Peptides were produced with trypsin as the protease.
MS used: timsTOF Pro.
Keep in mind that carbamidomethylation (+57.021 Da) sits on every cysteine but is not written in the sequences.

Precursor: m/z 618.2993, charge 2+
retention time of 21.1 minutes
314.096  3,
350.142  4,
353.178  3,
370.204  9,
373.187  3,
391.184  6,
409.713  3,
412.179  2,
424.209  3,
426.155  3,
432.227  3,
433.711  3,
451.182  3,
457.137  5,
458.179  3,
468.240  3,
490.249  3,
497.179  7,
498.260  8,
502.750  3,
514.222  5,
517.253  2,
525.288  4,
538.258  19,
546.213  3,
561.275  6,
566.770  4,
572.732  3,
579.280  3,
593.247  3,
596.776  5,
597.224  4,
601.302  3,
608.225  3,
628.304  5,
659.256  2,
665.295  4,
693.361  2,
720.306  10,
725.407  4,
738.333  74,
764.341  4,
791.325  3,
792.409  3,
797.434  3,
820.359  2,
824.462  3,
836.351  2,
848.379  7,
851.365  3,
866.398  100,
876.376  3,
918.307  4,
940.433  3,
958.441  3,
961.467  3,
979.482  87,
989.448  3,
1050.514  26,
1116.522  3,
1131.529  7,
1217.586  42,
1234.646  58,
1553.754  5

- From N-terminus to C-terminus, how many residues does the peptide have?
  11 residues in total.

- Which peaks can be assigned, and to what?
  391.184	y3
538.258	y4
738.333	y6
866.398	y7
433.711	y7^2
979.482	y8
490.249	y8^2
1050.514	y9
561.275	y10^2
370.204	b4
498.260	b5
373.187	y3-H2O
848.379	y7-H2O
961.467	y8-H2O
517.253	y9-NH3^2
353.178	b4-NH3

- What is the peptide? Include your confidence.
  NAALQEAFESR
Est. probability: 99%

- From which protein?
  Myosin class II heavy chain (PDIGIT_LOCUS928, A0A9W4U591), residues 2124 to 2134.

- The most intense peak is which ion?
  The peak at m/z 866.398 is the ion y7, which here means the last 7 residues (QEAFESR), charge 1+.